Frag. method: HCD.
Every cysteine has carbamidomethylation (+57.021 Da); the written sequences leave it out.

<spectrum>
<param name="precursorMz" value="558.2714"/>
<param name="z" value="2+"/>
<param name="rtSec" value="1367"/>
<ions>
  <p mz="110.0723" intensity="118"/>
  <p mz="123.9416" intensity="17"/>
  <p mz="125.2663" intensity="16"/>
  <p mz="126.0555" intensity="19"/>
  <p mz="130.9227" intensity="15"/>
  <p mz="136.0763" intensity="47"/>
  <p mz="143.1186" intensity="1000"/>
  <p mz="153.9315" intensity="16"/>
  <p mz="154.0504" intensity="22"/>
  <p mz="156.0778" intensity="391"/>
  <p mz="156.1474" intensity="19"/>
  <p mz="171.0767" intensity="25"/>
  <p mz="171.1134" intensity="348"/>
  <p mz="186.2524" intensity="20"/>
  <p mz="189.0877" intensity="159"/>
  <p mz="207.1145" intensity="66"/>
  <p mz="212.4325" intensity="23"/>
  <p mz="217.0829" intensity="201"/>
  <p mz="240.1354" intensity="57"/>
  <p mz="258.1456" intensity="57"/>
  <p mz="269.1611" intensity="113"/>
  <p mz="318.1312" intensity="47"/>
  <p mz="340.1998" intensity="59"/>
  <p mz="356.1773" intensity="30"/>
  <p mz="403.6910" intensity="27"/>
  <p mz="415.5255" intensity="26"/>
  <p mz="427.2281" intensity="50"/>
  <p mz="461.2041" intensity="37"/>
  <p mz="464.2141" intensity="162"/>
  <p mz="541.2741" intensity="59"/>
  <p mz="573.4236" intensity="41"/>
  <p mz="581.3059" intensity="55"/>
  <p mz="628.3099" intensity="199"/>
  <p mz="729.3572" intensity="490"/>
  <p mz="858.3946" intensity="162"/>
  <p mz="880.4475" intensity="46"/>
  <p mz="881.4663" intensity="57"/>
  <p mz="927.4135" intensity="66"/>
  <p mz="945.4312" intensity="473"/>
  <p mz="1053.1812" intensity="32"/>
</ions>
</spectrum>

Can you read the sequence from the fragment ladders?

Converting the precursor at m/z 558.2714 (2+) to neutral mass gives 1114.528 Da.

y ions read from the C-terminal end; the starting point is water plus a proton (19.018):
y1 156.0778: +137.0600 = H
y2 269.1611: +113.0833 = L/I
y3 340.1998: +71.0387 = A
y4 427.2281: +87.0283 = S
y5 541.2741: +114.0460 = N
y6 628.3099: +87.0358 = S
y7 729.3572: +101.0473 = T
y8 858.3946: +129.0374 = E
y9 945.4312: +87.0366 = S
Gap from the last y ion to MH+: 170.10 = possibly A + V, or G + L/I

b series | from N-terminus | start H+ (1.007):
b2 171.1134: +170.1061 = possibly A + V, or G + L/I
b3 258.1456: +87.0322 = S

The steps fix [gap 170.1061]SETSNSALH, where a mass stands for residues that they leave open. Any L could be I.

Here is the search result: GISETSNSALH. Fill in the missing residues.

GI accounts for the 170.1061 gap (calc. 170.106).
Peptide mass: 1114.525 Da (calculated).

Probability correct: 0.99
Peak assignments: 143.1186 is a2, 729.3572 is y7, 945.4312 is y9, 156.0778 is y1, 171.1134 is b2, 217.0829 is int. SE, 628.3099 is y6, 464.2141 is y9-H2O^2, 858.3946 is y8, 189.0877 is int. TS, 110.0723 is imm(H), 269.1611 is y2, 927.4135 is y9-H2O, 340.1998 is y3, 541.2741 is y5, 258.1456 is b3, 240.1354 is b3-H2O, 427.2281 is y4, 318.1312 is int. SET, 356.1773 is y7-H2O^2, 171.0767 is int. TS-H2O